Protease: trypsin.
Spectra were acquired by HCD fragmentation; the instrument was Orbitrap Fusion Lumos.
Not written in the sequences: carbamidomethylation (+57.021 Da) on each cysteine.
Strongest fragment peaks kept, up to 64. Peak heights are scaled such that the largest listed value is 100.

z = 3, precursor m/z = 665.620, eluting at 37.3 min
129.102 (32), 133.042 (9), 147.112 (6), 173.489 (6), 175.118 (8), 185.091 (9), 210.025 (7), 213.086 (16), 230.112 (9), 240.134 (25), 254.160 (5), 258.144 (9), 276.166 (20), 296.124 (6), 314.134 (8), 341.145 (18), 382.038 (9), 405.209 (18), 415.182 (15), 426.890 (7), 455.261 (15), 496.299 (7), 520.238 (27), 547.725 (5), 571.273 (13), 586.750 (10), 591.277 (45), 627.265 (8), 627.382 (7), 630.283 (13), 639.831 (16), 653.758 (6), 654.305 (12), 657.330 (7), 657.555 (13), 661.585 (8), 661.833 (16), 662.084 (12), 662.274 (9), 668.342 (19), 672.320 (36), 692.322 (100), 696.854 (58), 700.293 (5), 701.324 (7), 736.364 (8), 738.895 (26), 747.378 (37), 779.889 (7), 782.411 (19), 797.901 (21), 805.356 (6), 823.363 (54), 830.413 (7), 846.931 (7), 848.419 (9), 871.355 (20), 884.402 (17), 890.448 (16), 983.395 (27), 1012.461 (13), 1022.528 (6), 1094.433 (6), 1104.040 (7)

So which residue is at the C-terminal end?
Arginine [R].

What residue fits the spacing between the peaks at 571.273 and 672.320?
Difference 101.047, in line with threonine (T) (residue mass 101.048).

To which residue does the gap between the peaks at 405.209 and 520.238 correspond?
Gap: 115.029 | Match: aspartate (D) | Residue mass: 115.027

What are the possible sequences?
* KEPSETPDQCMTADETR: 0.99

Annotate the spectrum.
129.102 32 n/a
133.042 9 imm(C(cam))
147.112 6 n/a
173.489 6 n/a
175.118 8 y1
185.091 9 internal PS
210.025 7 n/a
213.086 16 internal PD
230.112 9 n/a
240.134 25 b2-18
254.160 5 n/a
258.144 9 b2
276.166 20 y2
296.124 6 internal EPS-18
314.134 8 internal EPS
341.145 18 internal PDQ
382.038 9 n/a
405.209 18 y3
415.182 15 internal PSET
426.890 7 n/a
455.261 15 n/a
496.299 7 n/a
520.238 27 y4
547.725 5 n/a
571.273 13 b5
586.750 10 b10^2
591.277 45 y5
627.265 8 internal PSETPD
627.382 7 n/a
630.283 13 n/a
639.831 16 n/a
653.758 6 y11-17^2
654.305 12 b6-18
657.330 7 n/a
657.555 13 n/a
661.585 8 n/a
661.833 16 n/a
662.084 12 n/a
662.274 9 y11^2
668.342 19 n/a
672.320 36 b6
692.322 100 y6
696.854 58 n/a
700.293 5 n/a
701.324 7 n/a
736.364 8 n/a
738.895 26 n/a
747.378 37 n/a
779.889 7 n/a
782.411 19 n/a
797.901 21 n/a
805.356 6 y7-18
823.363 54 y7
830.413 7 n/a
846.931 7 n/a
848.419 9 n/a
871.355 20 n/a
884.402 17 b8
890.448 16 n/a
983.395 27 y8
1012.461 13 b9
1022.528 6 n/a
1094.433 6 y9-17
1104.040 7 n/a

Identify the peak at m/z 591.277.
The peak at m/z 591.277 belongs to y5, i.e. the last 5 residues (ADETR), charge 1+.

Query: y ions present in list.
y1, y2, y3, y4, y5, y6, y7, y8 and y11.